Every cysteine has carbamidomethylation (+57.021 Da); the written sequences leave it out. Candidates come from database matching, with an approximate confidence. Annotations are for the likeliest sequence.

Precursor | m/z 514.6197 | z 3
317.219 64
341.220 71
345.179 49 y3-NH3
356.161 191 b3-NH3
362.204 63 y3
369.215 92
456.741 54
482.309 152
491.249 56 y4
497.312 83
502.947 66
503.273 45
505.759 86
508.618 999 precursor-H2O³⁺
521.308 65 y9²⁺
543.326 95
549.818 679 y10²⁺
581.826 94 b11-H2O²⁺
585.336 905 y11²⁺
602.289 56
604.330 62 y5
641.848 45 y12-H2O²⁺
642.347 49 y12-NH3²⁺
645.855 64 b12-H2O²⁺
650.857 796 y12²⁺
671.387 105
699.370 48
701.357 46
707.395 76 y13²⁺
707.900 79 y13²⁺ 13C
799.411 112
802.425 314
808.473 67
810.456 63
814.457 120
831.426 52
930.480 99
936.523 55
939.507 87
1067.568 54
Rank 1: QLMAGARPILEQSK
How sure: confident
Modified residues: none
Elemental formula: C66H116N20O20S
Calculated monoisotopic mass: 1540.8395 Da
Share of listed intensity explained: 67%
Backbone bonds with an ion: 8 of 13
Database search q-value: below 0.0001
Protein: DNA-directed RNA polymerase subunit omega (rpoZ, Q1D2S6)
Protein positions: 29-42
Order not fixed by the main ion series: A6-I9, Q12-K14

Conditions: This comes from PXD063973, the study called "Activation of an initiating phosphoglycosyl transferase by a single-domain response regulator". Species of origin: Myxococcus xanthus DK 1622. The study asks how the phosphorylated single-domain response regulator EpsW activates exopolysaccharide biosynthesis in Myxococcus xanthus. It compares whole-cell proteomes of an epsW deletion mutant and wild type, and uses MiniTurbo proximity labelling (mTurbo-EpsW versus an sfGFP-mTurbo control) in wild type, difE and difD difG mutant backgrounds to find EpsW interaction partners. Recorded for this sample: strain: DK1622 background; material: cells. Cleaved with trypsin. Acquired on Orbitrap Exploris 480 with HCD.